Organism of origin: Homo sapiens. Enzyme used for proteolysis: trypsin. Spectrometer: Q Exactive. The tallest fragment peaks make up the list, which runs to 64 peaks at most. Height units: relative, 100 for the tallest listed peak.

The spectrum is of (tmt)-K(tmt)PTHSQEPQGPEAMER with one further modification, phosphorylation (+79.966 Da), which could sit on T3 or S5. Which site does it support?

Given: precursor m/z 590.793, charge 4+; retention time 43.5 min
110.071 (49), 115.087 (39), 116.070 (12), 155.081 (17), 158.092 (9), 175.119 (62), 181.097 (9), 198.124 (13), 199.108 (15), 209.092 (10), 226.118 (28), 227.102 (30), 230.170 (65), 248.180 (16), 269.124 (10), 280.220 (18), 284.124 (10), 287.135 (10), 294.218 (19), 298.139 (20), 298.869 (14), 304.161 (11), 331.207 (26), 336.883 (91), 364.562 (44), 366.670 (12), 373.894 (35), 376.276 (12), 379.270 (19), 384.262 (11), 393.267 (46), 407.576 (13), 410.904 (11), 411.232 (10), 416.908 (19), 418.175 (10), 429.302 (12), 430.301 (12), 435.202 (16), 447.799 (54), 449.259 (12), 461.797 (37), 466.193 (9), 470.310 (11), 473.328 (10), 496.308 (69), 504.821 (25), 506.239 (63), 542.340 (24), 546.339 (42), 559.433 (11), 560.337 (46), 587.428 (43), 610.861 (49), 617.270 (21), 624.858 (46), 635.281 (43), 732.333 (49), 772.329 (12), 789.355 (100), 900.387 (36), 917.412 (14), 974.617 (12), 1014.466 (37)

There is a fit between b3 2+ at 393.267 and b4 2+ at 461.797 and S5, and none between b3 2+ at 393.267 and b4 2+ at 461.797 and T3. (tmt)-K(tmt)PTHS(ph)QEPQGPEAMER, with S5 as the site.

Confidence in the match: fairly confident, 95%
Matched peaks: y1 at 175.119; y2 at 304.161; y3 at 435.202; y4 at 506.239; y5 at 635.281; y6 at 732.333; y6 2+ at 366.670; y7 at 789.355; y8 at 917.412; y9 at 1014.466; b1 at 587.428; b1 2+ at 294.218; b3 2+ at 393.267; b4 2+ at 461.797; y1-NH3 at 158.092; y2-NH3 at 287.135; y3-NH3 at 418.175; y5-H2O at 617.270; y7-NH3 at 772.329; y8-NH3 at 900.387; b3-H2O 2+ at 384.262; b5-H3PO4 2+ at 496.308; b6-H3PO4 2+ at 560.337; b7-H3PO4 2+ at 624.858; a1 at 559.433; int. GP at 155.081; int. PT-H2O at 181.097; int. PQ-CO at 198.124; int. PT at 199.108; int. EP-H2O at 209.092; int. PQ at 226.118; int. EP at 227.102; int. GPE at 284.124; int. PEA at 298.139; Imm-H at 110.071; cleaved tag at 230.170